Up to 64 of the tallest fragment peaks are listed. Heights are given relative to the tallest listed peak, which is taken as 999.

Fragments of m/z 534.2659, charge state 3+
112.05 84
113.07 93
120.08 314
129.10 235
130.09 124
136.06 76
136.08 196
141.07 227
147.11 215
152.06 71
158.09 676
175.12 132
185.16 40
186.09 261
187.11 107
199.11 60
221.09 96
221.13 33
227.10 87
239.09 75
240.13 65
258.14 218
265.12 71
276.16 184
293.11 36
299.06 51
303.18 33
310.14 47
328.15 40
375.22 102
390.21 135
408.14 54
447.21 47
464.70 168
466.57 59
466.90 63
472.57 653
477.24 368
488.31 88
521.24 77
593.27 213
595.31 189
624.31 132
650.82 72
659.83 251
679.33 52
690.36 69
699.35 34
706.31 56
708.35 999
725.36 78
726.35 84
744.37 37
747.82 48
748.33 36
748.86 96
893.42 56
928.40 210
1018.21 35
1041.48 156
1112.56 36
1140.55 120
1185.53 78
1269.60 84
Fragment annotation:
147.11: y1 +K
276.16: y2 +E
375.22: y3 +V
488.31: y4 +I
595.31: y10^2
659.83: y11^2 +E
708.35: y12^2 +P
472.57: y12^3
186.09: b2 +NA
129.10: y1-18
130.09: y1-17
258.14: y2-18
650.82: y11-18^2
699.35: y12-18^2
158.09: a2
199.11: PE-28 internal
227.10: PE internal
Sequences that fit: {"NAPEERVDSDIVEK": "99%"}
Molecular formula: C66H109N19O27 | Monoisotopic mass: 1599.7740 Da | Precursor error: +1.1 ppm | Bond coverage: 7 of 13 | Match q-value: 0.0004 | Protein: Small ribosomal subunit protein uS5 (rpsE, B8H4F1) | Location: 21-34 | Taxon: Caulobacter vibrioides | Order taken from the database: N1-A2, E5-D10

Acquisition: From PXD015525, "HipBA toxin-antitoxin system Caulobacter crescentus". Sample organism: Caulobacter vibrioides NA1000. The study examines three hipBA toxin-antitoxin modules in Caulobacter crescentus and their role in antibiotic persistence and phosphorylation of aminoacyl-tRNA synthetases. These runs are an initial phosphoproteome of unstressed wild-type NA1000 in exponential growth, analysed as strong cation exchange fractions enriched for phosphopeptides. Sample conditions: strain: NA1000; material: cells; genotype: wild type; time: exponential phase; medium: PYE; extract: SCX fraction, IMAC phosphopeptide enrichment. Peptides were generated by digestion with trypsin. Tandem mass spectra were obtained on Q Exactive by means of HCD fragmentation.